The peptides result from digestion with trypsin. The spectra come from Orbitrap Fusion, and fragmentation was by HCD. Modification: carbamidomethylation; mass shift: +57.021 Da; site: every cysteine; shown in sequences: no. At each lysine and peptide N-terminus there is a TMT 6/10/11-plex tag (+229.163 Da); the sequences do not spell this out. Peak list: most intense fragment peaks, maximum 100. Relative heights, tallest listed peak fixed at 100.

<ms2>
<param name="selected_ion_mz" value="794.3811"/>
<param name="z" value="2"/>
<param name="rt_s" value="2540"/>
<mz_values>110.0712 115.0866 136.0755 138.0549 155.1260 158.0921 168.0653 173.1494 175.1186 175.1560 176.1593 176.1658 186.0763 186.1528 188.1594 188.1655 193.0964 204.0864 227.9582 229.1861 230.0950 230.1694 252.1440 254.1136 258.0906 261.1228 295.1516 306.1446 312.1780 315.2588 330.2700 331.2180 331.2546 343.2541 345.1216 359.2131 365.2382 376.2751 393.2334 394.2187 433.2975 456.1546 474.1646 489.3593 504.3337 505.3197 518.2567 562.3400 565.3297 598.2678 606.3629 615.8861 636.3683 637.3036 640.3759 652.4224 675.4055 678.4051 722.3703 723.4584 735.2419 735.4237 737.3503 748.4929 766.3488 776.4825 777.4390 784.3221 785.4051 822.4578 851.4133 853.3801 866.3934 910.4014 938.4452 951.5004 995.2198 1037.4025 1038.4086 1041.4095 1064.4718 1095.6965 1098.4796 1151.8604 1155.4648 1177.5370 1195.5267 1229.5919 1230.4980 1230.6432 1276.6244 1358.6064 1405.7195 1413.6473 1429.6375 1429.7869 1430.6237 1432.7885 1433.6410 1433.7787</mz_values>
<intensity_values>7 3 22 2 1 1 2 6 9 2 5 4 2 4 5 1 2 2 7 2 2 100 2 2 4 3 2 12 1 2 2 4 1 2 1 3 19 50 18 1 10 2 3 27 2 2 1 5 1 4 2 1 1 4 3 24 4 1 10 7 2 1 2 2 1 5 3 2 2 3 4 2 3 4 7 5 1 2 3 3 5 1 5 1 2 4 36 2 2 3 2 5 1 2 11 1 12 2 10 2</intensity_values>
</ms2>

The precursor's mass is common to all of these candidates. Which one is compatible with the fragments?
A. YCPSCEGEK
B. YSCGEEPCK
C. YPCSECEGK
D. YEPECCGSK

Answer: C
b and y ions matched: 10 for A, 4 for B, 13 for C and 4 for D.

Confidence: almost certain
Peak identities:
230.17	cleaved tag
376.28	y1
1195.53	y8
136.08	immonium Y
365.24	a1
393.23	b1
722.37	y4
433.30	y2
938.45	y6
562.34	y3
1098.48	y7
851.41	y5
598.27	y8^2
474.16	PCSE internal
866.39	b5
737.35	b4
1155.46	b7
345.12	PCS internal